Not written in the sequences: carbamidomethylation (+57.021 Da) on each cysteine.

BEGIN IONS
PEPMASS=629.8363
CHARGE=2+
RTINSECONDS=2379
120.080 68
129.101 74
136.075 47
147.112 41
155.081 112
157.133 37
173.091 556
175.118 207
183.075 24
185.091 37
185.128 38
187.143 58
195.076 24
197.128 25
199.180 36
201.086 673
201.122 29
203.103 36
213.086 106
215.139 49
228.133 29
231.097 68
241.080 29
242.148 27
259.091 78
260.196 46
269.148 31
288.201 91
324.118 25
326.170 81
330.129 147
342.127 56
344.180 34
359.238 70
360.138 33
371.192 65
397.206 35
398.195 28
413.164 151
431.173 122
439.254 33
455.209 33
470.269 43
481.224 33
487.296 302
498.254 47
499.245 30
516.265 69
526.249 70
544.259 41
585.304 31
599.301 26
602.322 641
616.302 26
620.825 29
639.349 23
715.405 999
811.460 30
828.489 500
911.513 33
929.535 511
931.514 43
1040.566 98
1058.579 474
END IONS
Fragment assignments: 175.118: y1 +R, 288.201: y2 +I, 359.238: y3 +A, 487.296: y4 +Q, 602.322: y5 +D, 715.405: y6 +L, 828.489: y7 +L, 929.535: y8 +T, 1058.579: y9 +E, 201.086: b2 +AE, 330.129: b3 +E, 431.173: b4 +T, 544.259: b5 +L, 470.269: y4-NH3, 811.460: y7-NH3, 1040.566: y9-H2O, 183.075: b2-H2O, 413.164: b4-H2O, 526.249: b5-H2O, 173.091: a2, 516.265: a5, 620.825: prec-H2O^2, 157.133: int. AI-CO, 185.128: int. AI, 187.143: int. TL-CO, 197.128: int. TL-H2O, 203.103: int. ET-CO, 213.086: int. ET-H2O, 215.139: int. TL, 231.097: int. ET, 241.080: int. EE-H2O, 259.091: int. EE, 326.170: int. ETL-H2O, 342.127: int. EET-H2O, 344.180: int. ETL, 360.138: int. EET
Shortlist:
  AEETLLDQAIR 99%
Modified residues: none | Calculated mass: 1257.6565 Da | Explained intensity: 86% | Source protein: E3 ubiquitin-protein ligase hecd-1 (hecd-1, V6CLA2) | Position in protein: 2226-2236 | Protein's organism: Caenorhabditis elegans | Neutral mass: 1257.658 Da

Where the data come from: Species of origin: Caenorhabditis elegans. Sample details: material: embryos; treatment: heat stress (26 °C); extract: GFP-Trap immunoprecipitation. Protein cleavage by trypsin. These are HCD spectra acquired on Orbitrap Exploris 480.